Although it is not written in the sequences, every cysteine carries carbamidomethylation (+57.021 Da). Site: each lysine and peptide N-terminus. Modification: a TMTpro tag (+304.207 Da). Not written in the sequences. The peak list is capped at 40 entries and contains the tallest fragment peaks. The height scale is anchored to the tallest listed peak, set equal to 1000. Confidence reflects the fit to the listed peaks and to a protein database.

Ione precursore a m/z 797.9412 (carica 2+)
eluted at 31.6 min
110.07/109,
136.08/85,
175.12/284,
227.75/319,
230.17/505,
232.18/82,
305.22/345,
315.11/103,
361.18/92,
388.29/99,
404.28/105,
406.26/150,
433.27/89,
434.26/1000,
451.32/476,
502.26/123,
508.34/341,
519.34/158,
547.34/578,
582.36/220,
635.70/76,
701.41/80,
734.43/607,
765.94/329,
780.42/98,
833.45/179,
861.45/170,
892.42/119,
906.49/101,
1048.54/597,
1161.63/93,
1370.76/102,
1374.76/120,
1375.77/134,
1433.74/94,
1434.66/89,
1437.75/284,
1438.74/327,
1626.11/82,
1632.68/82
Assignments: y1 (451.32), y2 (508.34), y4 (734.43), y7 (1048.54), y8 (1161.63), b1 (434.26), b2 (547.34), b4 (701.41), b5 (861.45), a1 (406.26), a2 (519.34), a5 (833.45), internal PGC (315.11), whole tag (305.22)
Proposed peptide: ELPGCPEGK
Confidence: 0.99
Modified residues: only the fixed ones; Theoretical neutral mass: 1593.8682 Da; Matched intensity: 54%; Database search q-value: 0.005; Neutral mass: 1593.868 Da; Order not fixed by the main ion series: P3-G4, P6-E7

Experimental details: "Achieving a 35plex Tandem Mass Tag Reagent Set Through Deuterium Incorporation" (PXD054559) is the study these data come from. Sample origin: Homo sapiens. Sample details: material: cells. Digestion enzyme: trypsin. The fragmentation method was HCD.